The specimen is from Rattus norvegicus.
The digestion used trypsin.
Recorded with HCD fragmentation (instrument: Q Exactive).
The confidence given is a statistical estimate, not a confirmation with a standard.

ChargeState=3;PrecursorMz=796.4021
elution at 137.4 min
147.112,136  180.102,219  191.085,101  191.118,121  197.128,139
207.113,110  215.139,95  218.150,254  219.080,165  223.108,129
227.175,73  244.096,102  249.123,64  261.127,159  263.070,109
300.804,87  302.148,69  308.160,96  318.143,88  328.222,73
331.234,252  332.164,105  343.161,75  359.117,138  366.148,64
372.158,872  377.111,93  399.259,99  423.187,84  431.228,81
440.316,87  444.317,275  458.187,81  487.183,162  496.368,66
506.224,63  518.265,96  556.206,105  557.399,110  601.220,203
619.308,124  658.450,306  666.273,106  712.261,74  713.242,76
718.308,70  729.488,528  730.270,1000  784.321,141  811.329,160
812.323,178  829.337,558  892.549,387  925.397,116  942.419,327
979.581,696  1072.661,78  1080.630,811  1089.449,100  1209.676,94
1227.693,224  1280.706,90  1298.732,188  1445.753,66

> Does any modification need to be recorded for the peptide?
Yes (cyclisation to pyroglutamate on the N-terminus, oxidation on M3 and oxidation on M9).

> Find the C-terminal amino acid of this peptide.
K = lysine.

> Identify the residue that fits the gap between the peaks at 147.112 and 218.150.
The gap equals 71.038 and corresponds to alanine (A), which has a residue mass of 71.037.

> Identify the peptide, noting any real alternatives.
(-17.03)-QLM(+15.99)DNEVLM(+15.99)AFTSYATIILAK
Estimated confidence: 0.99

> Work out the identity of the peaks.
147.112 y1+, 218.150 y2+, 331.234 y3+, 444.317 y4+, 557.399 y5+, 658.450 y6+, 729.488 y7+, 892.549 y8+, 979.581 y9+, 1080.630 y10+, 1227.693 y11+, 1298.732 y12+, 1445.753 y13+, 372.158 b3+, 487.183 b4+, 601.220 b5+, 730.270 b6+, 829.337 b7+, 942.419 b8+, 1089.449 b9+, 1209.676 y11-H2O+, 1280.706 y12-H2O+, 207.113 b2-H2O+, 308.160 b3-CH4SO+, 423.187 b4-CH4SO+, 666.273 b6-CH4SO+, 712.261 b6-H2O+, 713.242 b6-NH3+, 811.329 b7-H2O+, 925.397 b8-NH3+, 197.128 a2+, 191.085 internal M(+15.99)A-CO, 215.139 internal TI, 219.080 internal M(+15.99)A, 227.175 internal II, 249.123 internal FT, 261.127 internal LM(+15.99), 263.070 internal M(+15.99)D, 328.222 internal TII, 332.164 internal LM(+15.99)A, 343.161 internal NEV, 359.117 internal DNE, 366.148 internal M(+15.99)AF, 377.111 internal M(+15.99)DN, 399.259 internal ATII, 458.187 internal DNEV

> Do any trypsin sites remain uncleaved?
None present.

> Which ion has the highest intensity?
Peak at m/z 730.270, assigned b6+: the first 6 residues (QLMDNE), charge 1+.